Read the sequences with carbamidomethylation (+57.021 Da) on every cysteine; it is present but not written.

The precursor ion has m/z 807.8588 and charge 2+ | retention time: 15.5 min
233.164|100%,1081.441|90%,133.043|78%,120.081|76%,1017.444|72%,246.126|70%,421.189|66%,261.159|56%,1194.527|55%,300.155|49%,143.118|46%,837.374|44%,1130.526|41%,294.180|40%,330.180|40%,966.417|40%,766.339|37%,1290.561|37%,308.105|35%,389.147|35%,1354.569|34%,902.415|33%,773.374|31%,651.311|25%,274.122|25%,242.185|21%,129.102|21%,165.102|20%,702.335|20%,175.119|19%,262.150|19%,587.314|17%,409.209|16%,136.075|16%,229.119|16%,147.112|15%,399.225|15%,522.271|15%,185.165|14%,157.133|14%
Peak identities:
175.119: y1 +R
262.150: y2 +S
522.271: y4 +M(+15.99)L
651.311: y5 +E
766.339: y6 +D
837.374: y7 +A
966.417: y8 +E
1081.441: y9 +D
1194.527: y10 +L
1354.569: y11 +C
261.159: b2 +IF
421.189: b3 +C
587.314: y5-CH4SO
702.335: y6-CH4SO
773.374: y7-CH4SO
902.415: y8-CH4SO
1017.444: y9-CH4SO
1130.526: y10-CH4SO
1290.561: y11-CH4SO
233.164: a2
229.119: LD internal
246.126: CL-CO internal
274.122: CL internal
308.105: FC internal
389.147: CLD internal
120.081: immonium F
133.043: immonium C(cam)
Sequence: IFCLDEADEM(+15.99)LSR
Assignment confidence: 99%
Alternatives: none close
Modifications: oxidation on M10
Elemental formula: C67H107N17O25S2
Explained intensity: 78%
Backbone bonds with an ion: 10 of 12
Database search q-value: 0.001
Organism: Dictyostelium discoideum
Measured neutral mass: 1613.703 Da

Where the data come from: The study's record names Dictyostelium discoideum and Salmonella enterica subsp. enterica serovar Typhimurium str. 14028S. Recorded for this sample: fraction: gel slice 6. Digestion: trypsin. Spectra from Q Exactive, fragmentation method HCD.